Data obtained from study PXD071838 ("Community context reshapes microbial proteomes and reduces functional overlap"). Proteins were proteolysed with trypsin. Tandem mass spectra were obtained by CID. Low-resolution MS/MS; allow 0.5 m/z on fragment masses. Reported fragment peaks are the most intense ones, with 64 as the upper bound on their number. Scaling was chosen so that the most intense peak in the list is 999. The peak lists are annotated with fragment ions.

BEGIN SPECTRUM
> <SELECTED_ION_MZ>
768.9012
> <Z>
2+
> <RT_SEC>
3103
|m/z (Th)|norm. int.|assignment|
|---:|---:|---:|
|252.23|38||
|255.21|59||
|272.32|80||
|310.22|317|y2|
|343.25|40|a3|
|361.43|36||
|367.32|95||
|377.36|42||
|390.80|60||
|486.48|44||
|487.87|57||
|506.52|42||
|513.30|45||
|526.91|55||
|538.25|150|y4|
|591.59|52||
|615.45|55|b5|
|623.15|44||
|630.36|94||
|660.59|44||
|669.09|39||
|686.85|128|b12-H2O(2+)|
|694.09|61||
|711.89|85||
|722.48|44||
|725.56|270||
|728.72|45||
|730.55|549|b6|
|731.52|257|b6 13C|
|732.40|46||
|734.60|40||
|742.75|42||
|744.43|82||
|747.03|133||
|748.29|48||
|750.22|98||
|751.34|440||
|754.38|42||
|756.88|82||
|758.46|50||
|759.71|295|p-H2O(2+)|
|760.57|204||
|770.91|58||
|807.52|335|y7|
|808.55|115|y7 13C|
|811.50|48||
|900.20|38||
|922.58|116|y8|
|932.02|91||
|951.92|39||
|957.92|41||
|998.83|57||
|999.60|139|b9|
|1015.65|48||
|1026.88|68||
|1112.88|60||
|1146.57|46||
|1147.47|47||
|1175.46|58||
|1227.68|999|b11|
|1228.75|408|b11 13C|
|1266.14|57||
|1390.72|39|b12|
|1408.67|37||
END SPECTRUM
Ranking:
1. TIRDEN[Deamidated]GLVIDYK (99%)
PTMs: deamidation on N6 | Calculated mass: 1535.7831 Da | Error: +3.1 ppm | Cleavages seen: 5 of 12 | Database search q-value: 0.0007 | Protein match: Formate acetyltransferase (SAMN02745229_02783, A0A1M5ZWD1) | Neutral mass: 1535.788 Da | Order not shown by the fragments: T1-E5, G7-V9, I10-D11